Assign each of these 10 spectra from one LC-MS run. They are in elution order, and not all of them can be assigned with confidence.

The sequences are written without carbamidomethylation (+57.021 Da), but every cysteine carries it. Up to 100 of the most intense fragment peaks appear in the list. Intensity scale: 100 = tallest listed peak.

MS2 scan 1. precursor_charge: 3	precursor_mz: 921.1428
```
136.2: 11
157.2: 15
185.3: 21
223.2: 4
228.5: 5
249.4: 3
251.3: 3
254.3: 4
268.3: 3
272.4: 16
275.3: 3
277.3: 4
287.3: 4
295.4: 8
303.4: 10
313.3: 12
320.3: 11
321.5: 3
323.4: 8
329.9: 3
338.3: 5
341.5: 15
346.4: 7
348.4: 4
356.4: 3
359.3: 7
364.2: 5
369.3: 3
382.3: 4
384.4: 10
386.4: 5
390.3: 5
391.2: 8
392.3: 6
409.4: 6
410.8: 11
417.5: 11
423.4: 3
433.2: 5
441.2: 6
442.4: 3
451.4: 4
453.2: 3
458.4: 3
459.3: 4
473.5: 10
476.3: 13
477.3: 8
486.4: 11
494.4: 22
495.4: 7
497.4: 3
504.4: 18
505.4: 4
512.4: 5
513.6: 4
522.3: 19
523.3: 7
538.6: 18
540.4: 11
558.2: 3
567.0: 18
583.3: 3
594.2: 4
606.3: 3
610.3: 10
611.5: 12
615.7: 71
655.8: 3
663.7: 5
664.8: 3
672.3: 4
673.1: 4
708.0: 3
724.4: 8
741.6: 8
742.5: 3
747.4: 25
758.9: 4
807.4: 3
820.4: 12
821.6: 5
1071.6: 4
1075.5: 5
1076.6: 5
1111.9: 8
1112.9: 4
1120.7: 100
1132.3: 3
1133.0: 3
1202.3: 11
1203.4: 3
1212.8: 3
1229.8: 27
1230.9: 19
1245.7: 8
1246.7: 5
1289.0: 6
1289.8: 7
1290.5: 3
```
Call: LASSYPSQAGVALTANPGPSAPLHSNPR picked at isotope +1
Estimated confidence: low
Other contenders: LASSYPSQAGVALTAN(deam)PGPSAPLHSNPR (very low); LASSYPSQ(deam)AGVALTANPGPSAPLHSNPR (very low)
Protein match: Isoform 2 of C-terminal-binding protein 2 (Ctbp2, P56546-2)
Taxon: Mus musculus
Fragment assignments (first sequence): y3 +NPR = 386.4; y4 +S = 473.5; y5 +H = 610.3; y7 +PL = 820.4; y7(2+) = 410.8; y10(2+) +PSA = 538.6; y12 +PG = 1229.8; y12(2+) = 615.7; y14(2+) +AN = 708.0; y23(3+) = 747.4; b2 +LA = 185.3; b4 +SS = 359.3; b5 +Y = 522.3; b5-H2O = 504.4; a5 = 494.4; a2 or y1-H2O = 157.2; y2 or b3 = 272.4; y11(2+) or b12(2+) = 567.0; Imm-Y = 136.2; b5-H2O isotope = 505.4; b5 isotope = 523.3; y7 isotope = 821.6; y12 isotope = 1230.9

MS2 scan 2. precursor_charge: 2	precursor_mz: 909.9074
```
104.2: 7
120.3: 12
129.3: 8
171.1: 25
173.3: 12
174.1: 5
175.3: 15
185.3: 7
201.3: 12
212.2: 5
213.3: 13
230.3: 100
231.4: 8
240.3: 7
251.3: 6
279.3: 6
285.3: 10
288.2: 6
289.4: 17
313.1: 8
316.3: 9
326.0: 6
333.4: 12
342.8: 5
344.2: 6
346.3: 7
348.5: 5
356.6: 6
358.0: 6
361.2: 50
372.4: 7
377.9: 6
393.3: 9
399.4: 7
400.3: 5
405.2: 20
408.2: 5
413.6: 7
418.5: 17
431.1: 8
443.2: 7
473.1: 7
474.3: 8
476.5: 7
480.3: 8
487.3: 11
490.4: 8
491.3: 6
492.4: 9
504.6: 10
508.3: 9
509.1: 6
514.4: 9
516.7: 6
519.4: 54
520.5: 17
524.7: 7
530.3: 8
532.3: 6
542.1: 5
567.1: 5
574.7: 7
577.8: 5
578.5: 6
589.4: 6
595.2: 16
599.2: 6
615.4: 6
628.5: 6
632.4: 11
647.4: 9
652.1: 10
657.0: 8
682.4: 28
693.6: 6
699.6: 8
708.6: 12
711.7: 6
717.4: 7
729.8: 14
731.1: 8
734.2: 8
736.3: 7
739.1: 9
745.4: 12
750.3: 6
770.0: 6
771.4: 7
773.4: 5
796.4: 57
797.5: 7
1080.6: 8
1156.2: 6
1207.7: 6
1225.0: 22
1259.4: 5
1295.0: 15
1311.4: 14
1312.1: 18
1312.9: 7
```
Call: DNMFSGSK(carb)INYTENR
Estimated confidence: fairly high
Share of listed intensity explained: 42%
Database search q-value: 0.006
Fragment assignments: y1 +R = 175.3; y2 +N = 289.4; y3 +E = 418.5; y4 +T = 519.4; y5 +Y = 682.4; y6 +N = 796.4; y8 +K(carb)I = 1080.6; b2 +DN = 230.3; b3 +M = 361.2; b4 +F = 508.3; b5 +S = 595.2; y10-NH3 = 1207.7; b2-H2O = 212.2; b2-NH3 = 213.3; b3-NH3 = 344.2; b4-H2O = 490.4; a3 = 333.4; a4 = 480.3; Imm-M = 104.2; Imm-F = 120.3; y4 isotope = 520.5; y6 isotope = 797.5

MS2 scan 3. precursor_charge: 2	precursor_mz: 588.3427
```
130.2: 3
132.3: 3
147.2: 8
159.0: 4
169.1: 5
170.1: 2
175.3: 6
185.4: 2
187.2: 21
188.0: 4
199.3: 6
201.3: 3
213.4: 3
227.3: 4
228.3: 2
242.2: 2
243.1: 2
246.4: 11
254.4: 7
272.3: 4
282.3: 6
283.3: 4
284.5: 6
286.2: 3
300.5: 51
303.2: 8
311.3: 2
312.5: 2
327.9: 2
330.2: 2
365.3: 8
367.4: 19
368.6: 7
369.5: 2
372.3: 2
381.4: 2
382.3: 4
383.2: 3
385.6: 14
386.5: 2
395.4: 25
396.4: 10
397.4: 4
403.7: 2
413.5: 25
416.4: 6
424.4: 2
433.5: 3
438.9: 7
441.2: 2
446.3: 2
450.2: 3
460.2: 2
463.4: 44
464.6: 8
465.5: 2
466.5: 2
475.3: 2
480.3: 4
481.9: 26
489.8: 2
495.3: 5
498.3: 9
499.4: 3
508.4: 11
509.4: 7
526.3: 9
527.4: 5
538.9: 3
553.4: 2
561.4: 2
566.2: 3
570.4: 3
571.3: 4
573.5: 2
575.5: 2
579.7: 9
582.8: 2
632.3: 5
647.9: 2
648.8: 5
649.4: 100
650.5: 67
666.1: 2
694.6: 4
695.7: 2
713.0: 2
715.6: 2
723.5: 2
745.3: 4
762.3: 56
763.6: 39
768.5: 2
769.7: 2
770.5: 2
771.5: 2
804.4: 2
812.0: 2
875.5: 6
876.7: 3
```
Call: N(deam)PSLLGILYGK
Estimated confidence: fairly high
Share of listed intensity explained: 44%
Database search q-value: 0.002
Protein match: 1-acyl-sn-glycerol-3-phosphate acyltransferase gamma (Agpat3, Q9D517)
Taxon: Mus musculus
Fragment assignments: y1 +K = 147.2; y3 +YG = 367.4; y4 +L = 480.3; y6 +GI = 650.5; y7 +L = 763.6; b3 +N(deam)PS = 300.5; b4 +L = 413.5; b5 +L = 526.3; y2-NH3 = 187.2; y4-NH3 = 463.4; b3-H2O = 282.3; b4-H2O = 395.4; b5-H2O = 508.4; a3 = 272.3; precursor-H2O(2+) = 579.7; y3 isotope = 368.6; y4-NH3 isotope = 464.6

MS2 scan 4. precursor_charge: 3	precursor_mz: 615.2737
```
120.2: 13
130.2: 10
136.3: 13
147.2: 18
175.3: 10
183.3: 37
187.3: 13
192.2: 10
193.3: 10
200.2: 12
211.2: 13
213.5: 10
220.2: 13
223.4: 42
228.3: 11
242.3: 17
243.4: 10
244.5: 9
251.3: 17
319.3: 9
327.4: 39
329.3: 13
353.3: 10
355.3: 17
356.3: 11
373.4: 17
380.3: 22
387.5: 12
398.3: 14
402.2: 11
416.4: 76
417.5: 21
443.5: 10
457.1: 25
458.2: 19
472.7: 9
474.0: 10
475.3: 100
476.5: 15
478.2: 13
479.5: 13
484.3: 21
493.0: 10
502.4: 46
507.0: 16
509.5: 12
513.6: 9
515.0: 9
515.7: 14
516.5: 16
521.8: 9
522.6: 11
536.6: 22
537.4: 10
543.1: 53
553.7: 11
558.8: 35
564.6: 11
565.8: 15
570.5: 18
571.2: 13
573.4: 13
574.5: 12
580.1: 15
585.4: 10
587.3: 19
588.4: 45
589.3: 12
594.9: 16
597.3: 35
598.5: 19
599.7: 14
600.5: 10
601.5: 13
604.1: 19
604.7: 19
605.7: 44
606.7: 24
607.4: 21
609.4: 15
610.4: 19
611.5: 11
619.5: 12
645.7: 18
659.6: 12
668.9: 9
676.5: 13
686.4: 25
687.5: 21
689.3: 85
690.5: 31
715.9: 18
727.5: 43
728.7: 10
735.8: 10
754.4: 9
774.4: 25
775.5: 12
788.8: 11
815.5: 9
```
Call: YGEDN(deam)RGYGGSQGGGRGR
Estimated confidence: medium
Fragment assignments: y1 +R = 175.3; y4(2+) +GRG = 223.4; y5 +G = 502.4; y8 +SQG = 774.4; y9(2+) +G = 416.4; y8 isotope = 775.5

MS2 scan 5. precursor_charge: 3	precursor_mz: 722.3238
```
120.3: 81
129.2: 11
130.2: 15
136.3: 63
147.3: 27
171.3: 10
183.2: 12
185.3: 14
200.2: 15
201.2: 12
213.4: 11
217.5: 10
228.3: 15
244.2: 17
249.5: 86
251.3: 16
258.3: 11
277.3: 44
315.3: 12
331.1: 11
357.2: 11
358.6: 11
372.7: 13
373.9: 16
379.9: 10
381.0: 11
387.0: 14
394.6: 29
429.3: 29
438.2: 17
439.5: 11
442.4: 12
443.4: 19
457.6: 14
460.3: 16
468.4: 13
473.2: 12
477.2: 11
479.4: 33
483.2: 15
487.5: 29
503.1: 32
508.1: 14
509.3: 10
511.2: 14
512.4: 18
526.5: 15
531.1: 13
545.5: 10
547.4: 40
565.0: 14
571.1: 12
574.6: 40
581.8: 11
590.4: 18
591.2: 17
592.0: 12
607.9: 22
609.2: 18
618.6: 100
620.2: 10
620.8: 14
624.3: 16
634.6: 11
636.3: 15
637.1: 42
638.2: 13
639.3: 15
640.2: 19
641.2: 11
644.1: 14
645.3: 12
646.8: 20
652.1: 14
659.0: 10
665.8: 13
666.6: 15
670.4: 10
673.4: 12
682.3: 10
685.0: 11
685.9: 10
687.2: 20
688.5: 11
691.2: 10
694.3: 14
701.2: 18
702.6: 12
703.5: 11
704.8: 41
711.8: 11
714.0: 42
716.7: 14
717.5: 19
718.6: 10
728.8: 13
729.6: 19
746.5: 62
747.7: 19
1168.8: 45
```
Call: YDDIEETN(deam)YFQQASELAK
Estimated confidence: medium
Other contenders: YDDIEETNYFQ(deam)QASELAK (very low); YDDIEETNYFQQASELAK picked at isotope +1 (very low)
Protein match: NADH-ubiquinone oxidoreductase 75 kDa subunit, mitochondrial (Ndufs1, Q91VD9)
Taxon: Mus musculus
Fragment assignments (first sequence): y1 +K = 147.3; y4 +ELA = 460.3; y5 +S = 547.4; y6 +A = 618.6; y7 +Q = 746.5; y12(2+) = 701.2; b5 = 636.3; b10(2+) = 646.8; a2 = 251.3; precursor-H2O(3+) = 716.7; Imm-F = 120.3; Imm-Y = 136.3

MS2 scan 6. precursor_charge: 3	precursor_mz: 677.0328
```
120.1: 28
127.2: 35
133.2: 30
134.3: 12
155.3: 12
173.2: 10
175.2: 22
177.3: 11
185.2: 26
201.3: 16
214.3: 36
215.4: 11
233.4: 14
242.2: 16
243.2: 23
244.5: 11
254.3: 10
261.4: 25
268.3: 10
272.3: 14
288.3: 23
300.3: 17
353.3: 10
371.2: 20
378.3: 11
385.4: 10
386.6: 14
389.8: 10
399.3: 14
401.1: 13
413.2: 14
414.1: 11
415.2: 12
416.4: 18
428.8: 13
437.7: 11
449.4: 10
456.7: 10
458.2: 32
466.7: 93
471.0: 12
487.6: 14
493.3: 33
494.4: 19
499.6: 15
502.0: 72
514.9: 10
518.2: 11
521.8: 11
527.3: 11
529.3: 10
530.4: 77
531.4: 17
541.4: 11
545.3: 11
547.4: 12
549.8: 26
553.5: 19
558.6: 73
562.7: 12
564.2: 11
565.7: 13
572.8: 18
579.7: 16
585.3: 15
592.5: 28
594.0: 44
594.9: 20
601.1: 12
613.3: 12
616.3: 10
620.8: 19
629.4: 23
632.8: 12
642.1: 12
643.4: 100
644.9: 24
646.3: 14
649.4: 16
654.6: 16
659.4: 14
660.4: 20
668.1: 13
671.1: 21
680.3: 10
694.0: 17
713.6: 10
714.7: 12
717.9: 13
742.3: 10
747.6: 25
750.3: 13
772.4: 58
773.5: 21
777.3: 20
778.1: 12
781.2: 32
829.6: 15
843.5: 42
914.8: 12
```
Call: FLEQQNK(carb)ALAAELNQLR
Estimated confidence: fairly high
Share of listed intensity explained: 35%
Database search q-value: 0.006
Protein match: Glial fibrillary acidic protein (Gfap, P03995)
Taxon: Mus musculus
Fragment assignments: y1 +R = 175.2; y2 +L = 288.3; y3 +Q = 416.4; y4 +N = 530.4; y5 +L = 643.4; y6 +E = 772.4; y7 +A = 843.5; y8(2+) +A = 458.2; b5 = 646.3; b8(2+) +NK(carb)A = 502.0; b9(2+) +L = 558.6; b10(2+) +A = 594.0; b12(2+) +AE = 694.0; y3-NH3 = 399.3; b2-H2O = 243.2; b11(2+) or b5-NH3 = 629.4; Imm-F = 120.1; y4 isotope = 531.4; y6 isotope = 773.5

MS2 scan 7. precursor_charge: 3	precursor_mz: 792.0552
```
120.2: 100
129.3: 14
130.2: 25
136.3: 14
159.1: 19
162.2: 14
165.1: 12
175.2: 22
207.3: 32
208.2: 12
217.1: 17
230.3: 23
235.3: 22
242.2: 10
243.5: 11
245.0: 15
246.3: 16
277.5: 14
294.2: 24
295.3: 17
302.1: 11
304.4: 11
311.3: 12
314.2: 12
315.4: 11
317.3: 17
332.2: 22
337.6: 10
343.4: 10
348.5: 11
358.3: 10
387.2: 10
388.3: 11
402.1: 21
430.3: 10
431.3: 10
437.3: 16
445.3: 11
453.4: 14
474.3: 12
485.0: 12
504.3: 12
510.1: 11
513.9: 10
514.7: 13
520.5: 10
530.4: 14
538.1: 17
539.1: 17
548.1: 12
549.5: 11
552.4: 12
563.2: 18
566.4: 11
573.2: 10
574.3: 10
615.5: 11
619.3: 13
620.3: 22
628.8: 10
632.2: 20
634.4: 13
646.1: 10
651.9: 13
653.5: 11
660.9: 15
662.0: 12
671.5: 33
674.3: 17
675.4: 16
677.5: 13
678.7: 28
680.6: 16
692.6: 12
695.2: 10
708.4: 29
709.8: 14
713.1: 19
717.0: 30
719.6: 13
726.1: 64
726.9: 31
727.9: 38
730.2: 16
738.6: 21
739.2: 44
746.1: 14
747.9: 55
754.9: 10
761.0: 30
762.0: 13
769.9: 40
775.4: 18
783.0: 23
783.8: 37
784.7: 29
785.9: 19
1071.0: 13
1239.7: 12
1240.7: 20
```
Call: FSSDELQILTYQLCHTYVR picked at isotope +1
Estimated confidence: medium
Other contenders: FSSDELQILTYQ(deam)LCHTYVR (very low)
The 1 Da shift has two readings: isotope or deamidation.
Fragment assignments (first sequence): y1 +R = 175.2; y9 = 1239.7; y9(2+) = 620.3; y12(2+) +ILT = 783.8; b13(2+) = 769.9; b2-H2O = 217.1; a2 = 207.3; a3 = 294.2; y3 or b4 = 437.3; y4 or a5 = 538.1; precursor-H2O(3+) = 785.9; Imm-F = 120.2

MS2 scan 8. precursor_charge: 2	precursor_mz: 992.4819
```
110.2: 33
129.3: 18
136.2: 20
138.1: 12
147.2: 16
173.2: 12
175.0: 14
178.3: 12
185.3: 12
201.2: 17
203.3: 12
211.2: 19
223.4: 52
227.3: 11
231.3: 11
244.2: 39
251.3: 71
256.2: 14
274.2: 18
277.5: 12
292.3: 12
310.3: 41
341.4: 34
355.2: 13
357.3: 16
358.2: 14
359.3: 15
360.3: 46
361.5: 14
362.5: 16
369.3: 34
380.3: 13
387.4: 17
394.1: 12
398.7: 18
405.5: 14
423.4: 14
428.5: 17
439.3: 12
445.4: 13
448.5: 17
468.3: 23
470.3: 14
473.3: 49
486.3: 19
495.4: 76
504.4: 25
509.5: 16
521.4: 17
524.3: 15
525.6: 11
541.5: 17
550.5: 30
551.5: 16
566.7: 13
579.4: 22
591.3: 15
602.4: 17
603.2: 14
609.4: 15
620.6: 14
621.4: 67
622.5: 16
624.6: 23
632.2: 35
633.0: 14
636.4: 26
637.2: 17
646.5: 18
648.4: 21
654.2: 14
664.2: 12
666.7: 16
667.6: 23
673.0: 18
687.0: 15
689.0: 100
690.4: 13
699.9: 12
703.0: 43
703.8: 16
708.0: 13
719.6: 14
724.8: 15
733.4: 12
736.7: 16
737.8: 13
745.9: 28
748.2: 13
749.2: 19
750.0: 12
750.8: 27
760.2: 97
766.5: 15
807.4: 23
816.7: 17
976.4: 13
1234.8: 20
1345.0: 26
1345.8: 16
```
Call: DDELYILTNVGEPTEFK picked at isotope +1
Estimated confidence: fairly high
Share of listed intensity explained: 17%
Protein match: Prolyl endopeptidase-like (Prepl, Q8C167)
Taxon: Mus musculus
Fragment assignments: y1 +K = 147.2; y3 +EF = 423.4; y4 +T = 524.3; y5 +P = 621.4; y7 +GE = 807.4; y11 = 1234.8; b2 +DD = 231.3; b3 +E = 360.3; b4 +L = 473.3; b5 +Y = 636.4; y1-H2O = 129.3; a2 = 203.3; Imm-Y = 136.2; b3 isotope = 361.5; y5 isotope = 622.5

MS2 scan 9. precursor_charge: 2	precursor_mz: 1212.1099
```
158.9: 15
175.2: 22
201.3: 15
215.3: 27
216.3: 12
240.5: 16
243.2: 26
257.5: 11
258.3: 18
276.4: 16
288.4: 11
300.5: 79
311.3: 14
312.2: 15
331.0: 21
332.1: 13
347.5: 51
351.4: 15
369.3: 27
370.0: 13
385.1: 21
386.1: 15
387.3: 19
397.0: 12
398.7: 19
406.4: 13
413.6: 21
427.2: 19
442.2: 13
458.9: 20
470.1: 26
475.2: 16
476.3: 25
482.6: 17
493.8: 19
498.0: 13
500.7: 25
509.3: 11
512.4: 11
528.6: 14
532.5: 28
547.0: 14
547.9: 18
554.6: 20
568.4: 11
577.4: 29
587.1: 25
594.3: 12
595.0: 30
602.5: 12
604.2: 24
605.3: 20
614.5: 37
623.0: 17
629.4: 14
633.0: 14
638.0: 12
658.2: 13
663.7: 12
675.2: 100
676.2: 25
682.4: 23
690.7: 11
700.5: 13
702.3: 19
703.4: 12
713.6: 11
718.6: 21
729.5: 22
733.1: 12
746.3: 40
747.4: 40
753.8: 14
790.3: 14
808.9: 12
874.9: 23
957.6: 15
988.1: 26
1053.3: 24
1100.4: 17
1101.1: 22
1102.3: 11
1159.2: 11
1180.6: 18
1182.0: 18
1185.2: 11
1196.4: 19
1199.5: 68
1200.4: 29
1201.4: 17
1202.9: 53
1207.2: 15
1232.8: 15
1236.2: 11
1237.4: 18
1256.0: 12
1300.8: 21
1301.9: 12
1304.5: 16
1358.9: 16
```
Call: LEGLSENTDYTVLLQAAQEATR picked at isotope +1
Estimated confidence: fairly high
Share of listed intensity explained: 30%
Protein match: Tenascin-R (Tnr, Q8BYI9)
Taxon: Mus musculus
Fragment assignments: y1 +R = 175.2; y3 +AT = 347.5; y4 +E = 476.3; y5 +Q = 604.2; y6 +A = 675.2; y7 +A = 746.3; y11 = 1199.5; y12 +T = 1300.8; b2 +LE = 243.2; b3 +G = 300.5; b6 +LSE = 629.4; a2 = 215.3; precursor-H2O(2+) = 1202.9; y6 isotope = 676.2; y11 isotope = 1200.4; y12 isotope = 1301.9

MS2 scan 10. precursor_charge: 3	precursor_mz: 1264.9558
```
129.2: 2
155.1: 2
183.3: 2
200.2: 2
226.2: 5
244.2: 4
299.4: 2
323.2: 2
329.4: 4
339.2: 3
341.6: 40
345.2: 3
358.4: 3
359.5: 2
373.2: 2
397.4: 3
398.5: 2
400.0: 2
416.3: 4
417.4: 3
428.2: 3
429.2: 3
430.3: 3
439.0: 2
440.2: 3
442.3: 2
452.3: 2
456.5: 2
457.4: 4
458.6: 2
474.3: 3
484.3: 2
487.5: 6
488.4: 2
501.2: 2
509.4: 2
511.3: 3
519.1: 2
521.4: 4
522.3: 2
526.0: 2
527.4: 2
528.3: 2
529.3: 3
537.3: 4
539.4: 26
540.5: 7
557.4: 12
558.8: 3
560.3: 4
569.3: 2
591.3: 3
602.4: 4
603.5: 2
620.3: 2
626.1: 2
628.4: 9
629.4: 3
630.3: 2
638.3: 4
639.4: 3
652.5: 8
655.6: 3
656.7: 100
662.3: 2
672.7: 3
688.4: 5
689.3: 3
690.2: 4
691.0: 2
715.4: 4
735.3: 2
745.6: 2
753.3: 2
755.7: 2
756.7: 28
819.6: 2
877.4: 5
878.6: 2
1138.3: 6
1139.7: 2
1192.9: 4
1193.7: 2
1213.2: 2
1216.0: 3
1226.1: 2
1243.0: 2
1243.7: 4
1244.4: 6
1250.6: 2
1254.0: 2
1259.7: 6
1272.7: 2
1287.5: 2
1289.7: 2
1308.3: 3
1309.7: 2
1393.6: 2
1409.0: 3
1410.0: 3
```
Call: KAEEVVPPAMYQFSQYVCQQTGLEMPQLPTPPK picked at isotope +1
Estimated confidence: medium
Fragment assignments: y2 +PK = 244.2; y3 +P = 341.6; y4 +T = 442.3; y5 +P = 539.4; y6 +L = 652.5; y13 = 1409.0; b3 +KAE = 329.4; b5 +EV = 557.4; b6 +V = 656.7; b20(2+) = 1192.9; y5-H2O = 521.4; a6 = 628.4; y13 isotope = 1410.0

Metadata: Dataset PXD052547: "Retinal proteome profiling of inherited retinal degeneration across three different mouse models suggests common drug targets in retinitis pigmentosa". The specimen is from Mus musculus. The study profiles the retinal proteome of three inherited retinal degeneration mouse models (rd10, RhoP23H/WT and Rpe65 knockout) against age- and sex-matched wild-type mice to find shared disease pathways and drug targets in retinitis pigmentosa. Cohorts were raised at two institutions and measured in three facilities with data-dependent or data-independent acquisition. The runs here are P23H heterozygous retinas from one data-dependent acquisition cohort. Sample details: material: retina; genotype: RhoP23H/WT heterozygous; health: retinitis pigmentosa model (autosomal dominant). Proteins were subjected to digestion with trypsin. Which instrument and fragmentation? Orbitrap Fusion Lumos and HCD. Fragments were measured at unit resolution, so match them within 0.5 m/z.